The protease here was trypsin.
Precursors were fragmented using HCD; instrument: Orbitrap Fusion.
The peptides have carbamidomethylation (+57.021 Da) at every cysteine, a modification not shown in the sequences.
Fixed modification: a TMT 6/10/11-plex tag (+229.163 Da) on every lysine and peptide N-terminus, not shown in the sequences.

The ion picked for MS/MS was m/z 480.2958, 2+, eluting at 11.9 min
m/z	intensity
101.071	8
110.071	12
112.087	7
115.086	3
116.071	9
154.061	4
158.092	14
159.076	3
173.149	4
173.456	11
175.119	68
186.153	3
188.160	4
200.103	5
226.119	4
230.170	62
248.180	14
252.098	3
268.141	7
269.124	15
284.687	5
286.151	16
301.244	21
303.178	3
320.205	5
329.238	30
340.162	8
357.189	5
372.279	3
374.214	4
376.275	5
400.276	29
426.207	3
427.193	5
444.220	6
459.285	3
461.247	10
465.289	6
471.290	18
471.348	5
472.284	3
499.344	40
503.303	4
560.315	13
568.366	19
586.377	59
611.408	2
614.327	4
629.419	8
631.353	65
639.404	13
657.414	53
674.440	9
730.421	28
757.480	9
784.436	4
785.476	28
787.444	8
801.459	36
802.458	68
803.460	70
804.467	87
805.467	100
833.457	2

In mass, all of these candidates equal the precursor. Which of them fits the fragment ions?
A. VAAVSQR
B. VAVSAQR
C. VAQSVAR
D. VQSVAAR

Answer: B

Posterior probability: 0.99
Annotated peaks: 101.071 = immonium Q; 112.087 = immonium R-NH3; 158.092 = y1-NH3; 159.076 = SA internal; 175.119 = y1; 200.103 = AQ internal; 230.170 = tag ion; 286.151 = y2-NH3; 301.244 = a1; 303.178 = y2; 329.238 = b1; 357.189 = y3-NH3; 372.279 = a2; 374.214 = y3; 400.276 = b2; 444.220 = y4-NH3; 461.247 = y4; 471.290 = precursor-H2O 2+; 471.348 = a3; 499.344 = b3; 560.315 = y5; 568.366 = b4-H2O; 586.377 = b4; 614.327 = y6-NH3; 629.419 = a5; 631.353 = y6; 639.404 = b5-H2O; 657.414 = b5; 757.480 = a6; 785.476 = b6